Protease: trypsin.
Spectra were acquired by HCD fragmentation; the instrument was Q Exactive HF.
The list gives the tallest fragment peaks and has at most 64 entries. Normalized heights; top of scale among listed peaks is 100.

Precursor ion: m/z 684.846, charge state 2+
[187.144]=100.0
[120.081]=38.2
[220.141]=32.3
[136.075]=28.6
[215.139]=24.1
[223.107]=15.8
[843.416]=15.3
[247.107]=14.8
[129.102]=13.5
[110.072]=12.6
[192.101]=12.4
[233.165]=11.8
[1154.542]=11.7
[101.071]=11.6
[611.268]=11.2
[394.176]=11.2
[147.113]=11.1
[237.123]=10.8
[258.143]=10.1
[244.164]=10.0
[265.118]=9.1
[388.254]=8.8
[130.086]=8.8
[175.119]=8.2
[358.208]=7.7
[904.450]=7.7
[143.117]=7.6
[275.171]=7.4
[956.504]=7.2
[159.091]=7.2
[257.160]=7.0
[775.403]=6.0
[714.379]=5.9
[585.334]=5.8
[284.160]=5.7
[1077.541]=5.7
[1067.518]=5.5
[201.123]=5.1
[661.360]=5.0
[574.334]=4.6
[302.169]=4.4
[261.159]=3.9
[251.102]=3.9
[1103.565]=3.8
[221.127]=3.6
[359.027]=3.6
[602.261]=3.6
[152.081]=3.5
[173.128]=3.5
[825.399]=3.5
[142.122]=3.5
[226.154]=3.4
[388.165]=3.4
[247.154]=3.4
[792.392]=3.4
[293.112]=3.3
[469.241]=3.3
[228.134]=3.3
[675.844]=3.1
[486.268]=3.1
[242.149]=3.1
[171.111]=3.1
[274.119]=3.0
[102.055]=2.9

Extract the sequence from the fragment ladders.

Neutral mass 1367.677 Da (precursor m/z 684.846, 2+).

y series read C-terminus first; origin at water plus a proton (19.018):
y1 147.113: +128.095 = K
y2 275.171: +128.058 = Q
y3 388.254: +113.083 = L/I
y4 574.334: +186.080 = W
y5 661.360: +87.026 = S
y6 775.403: +114.043 = N
y7 904.450: +129.047 = E
y8 1067.518: +163.068 = Y
y9 1154.542: +87.024 = S
The gap from the last y ion to the whole peptide (MH+) is 214.14, which corresponds to possibly L/I + T (order not shown)

b series, read from the N-terminus, beginning at a proton (1.007):
b2 215.139: +214.132 = possibly L/I + T (order not shown)
b3 302.169: +87.030 = S

Partial sequence: [gap 214.132]SYENSWLQK. L is written for L/I.

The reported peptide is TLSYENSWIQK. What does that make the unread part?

- TL: calculated 214.132, observed 214.132
Whole peptide: calculated 1367.672 Da, measured 1367.677.

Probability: 0.99
Fragment ions: 187.14 = a2, 136.08 = Y immonium, 215.14 = b2, 223.11 = internal SY-CO, 129.10 = y1-H2O, 1154.54 = y9, 101.07 = Q immonium, 147.11 = y1, 258.14 = y2-NH3, 265.12 = internal YE-CO, 388.25 = y3, 130.09 = y1-NH3, 904.45 = y7, 275.17 = y2, 159.09 = W immonium, 257.16 = y2-H2O, 775.40 = y6, 284.16 = b3-H2O, 1067.52 = y8, 201.12 = internal LS, 661.36 = y5, 574.33 = y4, 302.17 = b3, 251.10 = internal SY, 173.13 = internal LS-CO, 293.11 = internal YE, 675.84 = precursor-H2O++, 242.15 = internal IQ, 274.12 = internal SW, 102.06 = E immonium